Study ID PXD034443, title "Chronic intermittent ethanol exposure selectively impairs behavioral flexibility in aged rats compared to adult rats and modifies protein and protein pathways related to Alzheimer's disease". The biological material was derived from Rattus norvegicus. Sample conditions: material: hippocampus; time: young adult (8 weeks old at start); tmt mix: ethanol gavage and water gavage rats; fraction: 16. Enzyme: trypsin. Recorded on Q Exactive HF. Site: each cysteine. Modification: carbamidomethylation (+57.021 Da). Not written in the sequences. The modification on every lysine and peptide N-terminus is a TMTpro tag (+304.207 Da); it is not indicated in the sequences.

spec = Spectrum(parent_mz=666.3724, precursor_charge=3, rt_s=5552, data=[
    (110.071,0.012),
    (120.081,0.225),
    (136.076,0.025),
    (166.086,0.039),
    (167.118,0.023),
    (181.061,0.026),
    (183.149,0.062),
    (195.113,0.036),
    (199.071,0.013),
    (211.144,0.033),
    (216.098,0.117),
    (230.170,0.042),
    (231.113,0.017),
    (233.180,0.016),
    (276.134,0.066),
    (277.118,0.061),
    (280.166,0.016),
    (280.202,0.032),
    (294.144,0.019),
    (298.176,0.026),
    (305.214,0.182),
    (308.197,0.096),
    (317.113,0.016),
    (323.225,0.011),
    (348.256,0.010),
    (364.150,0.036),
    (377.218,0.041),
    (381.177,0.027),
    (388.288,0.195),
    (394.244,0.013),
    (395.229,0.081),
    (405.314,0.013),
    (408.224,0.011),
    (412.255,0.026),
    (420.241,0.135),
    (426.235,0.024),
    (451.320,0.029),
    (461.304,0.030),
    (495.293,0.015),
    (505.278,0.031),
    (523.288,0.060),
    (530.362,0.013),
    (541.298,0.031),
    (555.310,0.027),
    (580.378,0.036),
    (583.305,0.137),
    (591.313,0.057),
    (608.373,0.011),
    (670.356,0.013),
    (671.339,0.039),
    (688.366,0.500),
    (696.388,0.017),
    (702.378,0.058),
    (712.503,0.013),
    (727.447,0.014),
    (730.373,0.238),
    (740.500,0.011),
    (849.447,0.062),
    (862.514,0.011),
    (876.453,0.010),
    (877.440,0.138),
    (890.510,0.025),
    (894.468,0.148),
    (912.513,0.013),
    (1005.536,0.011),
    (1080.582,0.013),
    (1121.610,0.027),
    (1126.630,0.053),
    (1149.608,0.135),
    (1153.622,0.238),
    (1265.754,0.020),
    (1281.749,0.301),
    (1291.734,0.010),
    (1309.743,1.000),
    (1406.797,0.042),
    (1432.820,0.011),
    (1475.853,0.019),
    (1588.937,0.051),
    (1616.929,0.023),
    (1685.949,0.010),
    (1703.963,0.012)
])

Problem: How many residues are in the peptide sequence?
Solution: It has 11 residues.

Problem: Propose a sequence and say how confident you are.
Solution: DYFFKPPISQF (high)

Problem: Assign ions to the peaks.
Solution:
mz,ion
120.081,immonium F
136.076,immonium Y
166.086,y1
167.118,int PP-28
183.149,int PI-28
195.113,int PP
211.144,int PI
216.098,int SQ
276.134,y2-18
277.118,y2-17
280.166,int PIS-18
294.144,y2
298.176,int PIS
305.214,intact tag
308.197,int PPI
364.150,y3-17
381.177,y3
395.229,int PPIS
420.241,b1
426.235,int PISQ
523.288,int PPISQ
530.362,int KP
555.310,a2
580.378,int FK
583.305,b2
591.313,y5
670.356,y6-18
671.339,y6-17
688.366,y6
702.378,a3
727.447,int FFK
730.373,b3
740.500,int KPPI
849.447,a4
877.440,b4
890.510,int YFFK
1281.749,a5
1291.734,b5-18
1309.743,b5
1406.797,b6
1588.937,a8
1616.929,b8
1685.949,b9-18
1703.963,b9

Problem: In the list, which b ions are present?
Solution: b1, b2, b3, b4, b5, b6, b8 and b9.

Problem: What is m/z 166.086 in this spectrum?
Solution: It is y1 at m/z 166.086: the last residue (F), charge 1+.

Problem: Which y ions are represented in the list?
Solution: y1, y2, y3, y5 and y6.

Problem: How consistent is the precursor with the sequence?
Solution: The error is -0.1 ppm, given a calculated m/z of 666.3725.